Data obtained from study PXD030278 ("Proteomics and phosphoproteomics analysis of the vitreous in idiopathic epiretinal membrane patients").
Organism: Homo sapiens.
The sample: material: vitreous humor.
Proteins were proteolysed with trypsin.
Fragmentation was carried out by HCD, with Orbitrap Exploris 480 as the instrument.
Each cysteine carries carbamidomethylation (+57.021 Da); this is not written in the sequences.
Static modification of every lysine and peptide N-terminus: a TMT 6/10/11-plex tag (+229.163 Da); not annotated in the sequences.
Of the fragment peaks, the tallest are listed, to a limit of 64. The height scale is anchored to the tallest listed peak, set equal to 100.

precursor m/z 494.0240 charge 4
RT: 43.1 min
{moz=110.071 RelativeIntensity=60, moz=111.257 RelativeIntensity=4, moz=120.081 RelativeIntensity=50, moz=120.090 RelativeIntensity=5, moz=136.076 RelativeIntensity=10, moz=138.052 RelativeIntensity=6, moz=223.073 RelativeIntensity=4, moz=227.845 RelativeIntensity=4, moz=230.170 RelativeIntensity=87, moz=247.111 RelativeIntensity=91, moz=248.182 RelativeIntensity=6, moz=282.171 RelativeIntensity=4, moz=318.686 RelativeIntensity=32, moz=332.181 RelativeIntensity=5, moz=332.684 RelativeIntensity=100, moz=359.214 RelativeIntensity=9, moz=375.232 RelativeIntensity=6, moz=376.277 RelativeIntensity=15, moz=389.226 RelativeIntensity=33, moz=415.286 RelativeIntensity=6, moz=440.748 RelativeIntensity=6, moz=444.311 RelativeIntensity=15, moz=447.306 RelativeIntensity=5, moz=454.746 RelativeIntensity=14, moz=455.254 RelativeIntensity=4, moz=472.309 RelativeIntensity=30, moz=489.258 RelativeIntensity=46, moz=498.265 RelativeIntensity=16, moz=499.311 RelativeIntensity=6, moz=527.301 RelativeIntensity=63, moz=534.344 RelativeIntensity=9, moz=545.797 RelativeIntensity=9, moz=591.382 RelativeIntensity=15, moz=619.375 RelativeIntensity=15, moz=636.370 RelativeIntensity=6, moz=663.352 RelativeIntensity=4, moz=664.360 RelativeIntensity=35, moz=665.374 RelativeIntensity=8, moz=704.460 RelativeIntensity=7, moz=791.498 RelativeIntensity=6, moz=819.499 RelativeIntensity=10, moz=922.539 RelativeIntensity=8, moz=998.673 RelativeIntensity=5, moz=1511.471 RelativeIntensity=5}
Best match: EPAHLMSLFGGKPM
Estimated probability: 0.99
Molecular formula: C84[13C]8H147N19[15N]2O22S2
Calculated monoisotopic mass: 1972.0680 Da
Error: -0.6 ppm
Share of listed intensity explained: 77%
Interpreted peaks:
y(2)	247.111
b(1)	359.214
b(3)	527.301
b(4)	664.360
b(4) 2+	332.684
b(5) 2+	389.226
b(6) 2+	454.746
b(7) 2+	498.265
b(7)-H2O 2+	489.258
b(8)-H2O 2+	545.797
a(3)	499.311
a(4)	636.370
int GK	415.286
int GGK	472.309
int FGGK	619.375
imm(H)	110.071
imm(F)	120.081
tag ion	230.170